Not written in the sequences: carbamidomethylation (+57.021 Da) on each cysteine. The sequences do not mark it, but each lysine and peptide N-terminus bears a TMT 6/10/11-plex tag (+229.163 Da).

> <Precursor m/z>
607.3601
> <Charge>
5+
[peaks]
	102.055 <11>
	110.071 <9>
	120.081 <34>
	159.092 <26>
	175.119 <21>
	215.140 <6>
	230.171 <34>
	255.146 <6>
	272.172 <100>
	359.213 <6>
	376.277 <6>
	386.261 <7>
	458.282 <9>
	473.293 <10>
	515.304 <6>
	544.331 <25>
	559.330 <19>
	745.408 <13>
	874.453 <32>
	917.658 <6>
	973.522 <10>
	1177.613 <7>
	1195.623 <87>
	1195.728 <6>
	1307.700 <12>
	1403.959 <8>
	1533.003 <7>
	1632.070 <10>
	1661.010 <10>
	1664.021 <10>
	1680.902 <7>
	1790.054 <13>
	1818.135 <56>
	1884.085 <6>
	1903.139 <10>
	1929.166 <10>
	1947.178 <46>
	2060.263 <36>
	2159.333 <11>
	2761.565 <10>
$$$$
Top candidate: EVTWEVLEGEVEKEALKK
Certainty: 99%
PTMs: only the fixed ones | Elemental formula: C127[13C]16H234N26[15N]4O40 | Theoretical neutral mass: 3031.7617 Da | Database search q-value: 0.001 | Source protein: Lupus La protein (SSB, P05455) | Location: 300-317
Annotation:
mz,ion
102.06,imm E
159.09,imm W
230.17,cleaved tag
359.21,b1
376.28,y1
458.28,b2
559.33,b3
745.41,b4
874.45,b5
917.66,y4
973.52,b6
1403.96,y6
1533.00,y7
1632.07,y8
1818.14,y10
1929.17,y11-H2O
1947.18,y11
2060.26,y12
2159.33,y13

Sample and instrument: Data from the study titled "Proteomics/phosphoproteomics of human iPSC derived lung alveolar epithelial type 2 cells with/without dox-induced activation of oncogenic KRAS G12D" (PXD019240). The origin of the sample is Homo sapiens. Sample conditions: strain: iPSC line with NKX2-1 GFP and SFTPC tdTomato reporters; material: iPSC-derived alveolar epithelial type 2 cells; genotype: doxycycline-inducible KRAS G12D in AAVS1; extract: whole proteome; tmt mix: doxycycline vs vehicle. Proteolysis: trypsin. MS used: Q Exactive HF-X. Fragment peaks have been charge-reduced to 1+ wherever their charge could be determined.